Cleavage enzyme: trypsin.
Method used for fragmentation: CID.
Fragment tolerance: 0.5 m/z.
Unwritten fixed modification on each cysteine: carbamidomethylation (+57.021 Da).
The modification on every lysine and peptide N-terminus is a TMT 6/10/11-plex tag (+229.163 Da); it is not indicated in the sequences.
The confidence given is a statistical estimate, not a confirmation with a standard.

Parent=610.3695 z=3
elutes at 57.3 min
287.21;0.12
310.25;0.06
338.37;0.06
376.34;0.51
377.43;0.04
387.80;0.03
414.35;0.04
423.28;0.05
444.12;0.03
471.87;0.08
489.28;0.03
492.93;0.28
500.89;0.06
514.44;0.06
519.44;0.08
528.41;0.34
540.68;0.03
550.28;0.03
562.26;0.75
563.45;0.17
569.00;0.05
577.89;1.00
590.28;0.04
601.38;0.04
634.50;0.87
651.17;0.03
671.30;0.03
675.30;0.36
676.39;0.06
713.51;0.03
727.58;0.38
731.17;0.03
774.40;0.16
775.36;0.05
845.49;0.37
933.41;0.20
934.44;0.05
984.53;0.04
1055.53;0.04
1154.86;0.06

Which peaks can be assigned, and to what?
b9++ = 577.89 | b10++ = 634.50 | y2+ = 562.26 | y1+ = 376.34 | b11++ = 727.58 | b6+ = 845.49 | y3+ = 675.30 | b8++ = 528.41 | y6++ = 492.93 | y2+ M+1 = 563.45 | y4+ = 774.40 | b7++ = 471.87 | y3+ M+1 = 676.39 | b9+ = 1154.86 | y3++ = 338.37 | b9-H2O++ = 569.00 | b6++ = 423.28 | y4+ M+1 = 775.36 | b6-H2O++ = 414.35 | y1+ M+1 = 377.43 | y6+ = 984.53 | b8+ = 1055.53 | y4++ = 387.80

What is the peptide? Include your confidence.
{"TSTPTQPIVIWK": "firm"}